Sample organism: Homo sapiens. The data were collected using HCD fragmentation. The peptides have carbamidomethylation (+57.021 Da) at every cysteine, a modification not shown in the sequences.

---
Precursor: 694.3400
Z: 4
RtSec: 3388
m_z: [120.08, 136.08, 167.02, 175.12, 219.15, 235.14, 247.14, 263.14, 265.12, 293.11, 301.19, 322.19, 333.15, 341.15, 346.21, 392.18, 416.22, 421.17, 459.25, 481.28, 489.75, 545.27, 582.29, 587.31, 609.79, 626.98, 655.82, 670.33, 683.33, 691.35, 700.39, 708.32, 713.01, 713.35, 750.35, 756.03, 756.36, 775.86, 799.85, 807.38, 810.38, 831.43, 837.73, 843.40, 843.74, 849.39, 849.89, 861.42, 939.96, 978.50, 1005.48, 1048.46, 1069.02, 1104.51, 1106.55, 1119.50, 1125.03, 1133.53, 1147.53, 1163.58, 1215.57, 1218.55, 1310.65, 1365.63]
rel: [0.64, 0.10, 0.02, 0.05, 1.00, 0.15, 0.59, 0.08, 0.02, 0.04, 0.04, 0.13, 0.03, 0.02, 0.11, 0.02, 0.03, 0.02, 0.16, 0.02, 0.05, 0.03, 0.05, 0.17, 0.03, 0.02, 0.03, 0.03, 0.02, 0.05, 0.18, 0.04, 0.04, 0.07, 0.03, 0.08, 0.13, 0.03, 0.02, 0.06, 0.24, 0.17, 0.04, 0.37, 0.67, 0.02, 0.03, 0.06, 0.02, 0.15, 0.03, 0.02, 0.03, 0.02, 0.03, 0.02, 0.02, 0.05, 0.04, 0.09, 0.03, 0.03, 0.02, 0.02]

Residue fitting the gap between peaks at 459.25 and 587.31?
The gap comes to 128.06. The residue that fits is glutamine (Q), residue mass 128.06.

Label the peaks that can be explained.
m/z 175.12: y1
m/z 322.19: y2
m/z 459.25: y3
m/z 587.31: y4
m/z 700.39: y5
m/z 831.43: y6
m/z 416.22: y6++
m/z 978.50: y7
m/z 489.75: y7++
m/z 1106.55: y8
m/z 1163.58: y9
m/z 582.29: y9++
m/z 1310.65: y10
m/z 655.82: y10++
m/z 691.35: y11++
m/z 861.42: y14++
m/z 670.33: y16+++
m/z 1069.02: y17++
m/z 713.01: y17+++
m/z 1133.53: y18++
m/z 756.03: y18+++
m/z 810.38: y19+++
m/z 843.40: y20+++
m/z 247.14: b2
m/z 346.21: b3
m/z 545.27: y8-NH3++
m/z 1125.03: y18-NH3++
m/z 219.15: a2
m/z 235.14: internal VY-CO
m/z 263.14: internal VY
m/z 265.12: internal YE-CO
m/z 293.11: internal YE
m/z 333.15: internal FGQ
m/z 341.15: internal PQD
m/z 392.18: internal VYE
m/z 421.17: internal YEQ
m/z 120.08: imm F
m/z 136.08: imm Y
m/z 713.35: y17+++ isotope
m/z 756.36: y18+++ isotope
m/z 843.74: y20+++ isotope

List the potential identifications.
FVVYEQMRPQDAFGQFMLQHFR [0.99]

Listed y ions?
y1, y2, y3, y4, y5, y6, y7, y8, y9, y10, y11, y14, y16, y17, y18, y19 and y20.

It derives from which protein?
tRNA wybutosine-synthesizing protein 4 (LCMT2, O60294), residues 215 to 236.